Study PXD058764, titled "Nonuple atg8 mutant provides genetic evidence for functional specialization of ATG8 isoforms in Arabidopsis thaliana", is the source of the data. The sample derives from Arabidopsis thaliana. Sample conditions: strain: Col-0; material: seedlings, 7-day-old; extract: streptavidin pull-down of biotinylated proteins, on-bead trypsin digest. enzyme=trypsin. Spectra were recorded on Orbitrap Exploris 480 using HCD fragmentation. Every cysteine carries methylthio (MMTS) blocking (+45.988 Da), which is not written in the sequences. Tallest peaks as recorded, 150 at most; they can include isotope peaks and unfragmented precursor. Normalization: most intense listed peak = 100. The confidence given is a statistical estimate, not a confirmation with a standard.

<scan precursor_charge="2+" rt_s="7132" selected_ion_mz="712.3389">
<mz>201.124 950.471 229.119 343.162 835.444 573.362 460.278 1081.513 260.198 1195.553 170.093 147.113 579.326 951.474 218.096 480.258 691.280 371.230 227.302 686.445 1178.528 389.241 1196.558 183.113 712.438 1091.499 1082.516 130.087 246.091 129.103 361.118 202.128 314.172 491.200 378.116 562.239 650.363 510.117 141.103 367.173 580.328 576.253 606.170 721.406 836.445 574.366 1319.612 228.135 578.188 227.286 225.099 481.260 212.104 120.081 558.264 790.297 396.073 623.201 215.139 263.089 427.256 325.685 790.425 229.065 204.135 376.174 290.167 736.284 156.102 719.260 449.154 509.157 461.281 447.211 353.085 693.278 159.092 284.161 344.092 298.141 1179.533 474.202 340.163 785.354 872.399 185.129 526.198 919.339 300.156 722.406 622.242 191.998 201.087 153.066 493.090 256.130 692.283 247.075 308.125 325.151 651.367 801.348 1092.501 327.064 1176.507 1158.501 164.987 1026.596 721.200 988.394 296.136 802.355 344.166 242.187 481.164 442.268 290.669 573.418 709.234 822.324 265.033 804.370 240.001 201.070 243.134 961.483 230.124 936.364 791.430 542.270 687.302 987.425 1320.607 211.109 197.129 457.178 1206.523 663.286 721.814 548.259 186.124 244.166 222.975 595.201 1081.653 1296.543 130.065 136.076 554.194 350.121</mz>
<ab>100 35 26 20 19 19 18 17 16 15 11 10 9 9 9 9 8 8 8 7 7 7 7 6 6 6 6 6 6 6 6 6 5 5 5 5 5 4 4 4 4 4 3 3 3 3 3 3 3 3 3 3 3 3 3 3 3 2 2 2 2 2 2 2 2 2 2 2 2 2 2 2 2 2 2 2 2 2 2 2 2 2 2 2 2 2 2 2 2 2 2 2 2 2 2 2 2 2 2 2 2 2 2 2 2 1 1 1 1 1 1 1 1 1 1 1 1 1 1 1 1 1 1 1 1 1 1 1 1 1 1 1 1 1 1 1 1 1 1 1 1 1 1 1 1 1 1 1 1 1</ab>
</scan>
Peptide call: DLNMDCIIAEIK - 90%
Modifications: only the fixed ones
Formula: C59H102N14O20S3
Explained intensity: 66%
Backbone bonds with an ion: 10 of 11
Measured neutral mass: 1422.663 Da
Order not fixed by the main ion series: D1-L2
Fragment assignments:
ion	m/z
y1-H2O	129.103
y1-NH3	130.087
y1	147.113
internal IA	185.129
internal AE	201.087
a2	201.124
a2 isotope	202.128
b2-H2O	211.109
internal EI-CO	215.139
internal NM-CO	218.096
internal LN	228.135
b2	229.119
b2 isotope	230.124
y2-H2O	242.187
internal EI	243.134
internal NM	246.091
internal MD	247.075
y2	260.198
internal CI	263.089
internal DC	265.033
internal IAE	314.172
b3-H2O	325.151
b3	343.162
b3 isotope	344.166
internal NMD	361.118
y3-H2O	371.230
internal CII	376.174
internal DCI	378.116
y3	389.241
internal MDC	396.073
internal IIAE	427.256
y4-H2O	442.268
internal CIIA	447.211
b4-NH3	457.178
y4	460.278
y4 isotope	461.281
b4	474.202
internal DCII	491.200
internal MDCI	509.157
internal NMDC	510.117
y5	573.362
y5 isotope	574.366
y6	686.445
b6-NH3	721.200
y7	835.444
y7 isotope	836.445
y8	950.471
y8 isotope	951.474
y9	1081.513
y9 isotope	1082.516
y10-NH3	1178.528
y10-NH3 isotope	1179.533
y10	1195.553
y10 isotope	1196.558